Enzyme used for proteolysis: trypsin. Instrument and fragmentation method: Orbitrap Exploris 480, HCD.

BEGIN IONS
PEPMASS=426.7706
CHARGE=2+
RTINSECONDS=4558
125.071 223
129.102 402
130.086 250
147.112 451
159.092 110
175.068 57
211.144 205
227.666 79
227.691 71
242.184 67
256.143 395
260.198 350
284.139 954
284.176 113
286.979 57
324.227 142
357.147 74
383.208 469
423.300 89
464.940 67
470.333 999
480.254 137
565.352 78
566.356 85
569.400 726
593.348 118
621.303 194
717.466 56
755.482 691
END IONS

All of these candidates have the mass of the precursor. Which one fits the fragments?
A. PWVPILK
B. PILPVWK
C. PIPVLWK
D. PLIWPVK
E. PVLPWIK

Choice A, PWVPILK. The b and y ions that match come to 9 for A, 4 for B, 3 for C, 4 for D and 4 for E.

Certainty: 99%
Identified fragments:
y1-18: 129.102
y1-17: 130.086
y1: 147.112
imm(W): 159.092
internal PI: 211.144
y2-18: 242.184
a2: 256.143
y2: 260.198
b2: 284.139
internal PIL: 324.227
b3: 383.208
y4: 470.333
b4: 480.254
a5: 565.352
y5: 569.400
b5: 593.348
y6: 755.482